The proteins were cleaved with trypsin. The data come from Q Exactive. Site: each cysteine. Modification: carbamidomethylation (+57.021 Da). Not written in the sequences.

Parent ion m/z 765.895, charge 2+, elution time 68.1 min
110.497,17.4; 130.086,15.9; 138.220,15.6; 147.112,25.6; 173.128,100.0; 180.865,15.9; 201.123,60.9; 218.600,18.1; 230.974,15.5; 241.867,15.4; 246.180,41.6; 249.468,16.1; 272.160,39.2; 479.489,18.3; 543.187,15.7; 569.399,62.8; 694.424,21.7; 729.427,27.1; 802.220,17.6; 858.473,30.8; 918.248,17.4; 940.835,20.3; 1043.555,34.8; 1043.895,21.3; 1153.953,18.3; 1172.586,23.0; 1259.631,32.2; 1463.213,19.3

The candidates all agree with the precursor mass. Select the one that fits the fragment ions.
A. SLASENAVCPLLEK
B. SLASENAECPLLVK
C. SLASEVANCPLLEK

SLASENAECPLLVK, listed as B. b and y ions matched: 7 for A, 10 for B and 6 for C.

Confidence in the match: very strong
Assignments:
- y1-NH3+, 130.086
- y1+, 147.112
- a2+, 173.128
- b2+, 201.123
- y2+, 246.180
- b3+, 272.160
- y5+, 569.399
- y6+, 729.427
- y7+, 858.473
- y9+, 1043.555
- y10+, 1172.586
- y11+, 1259.631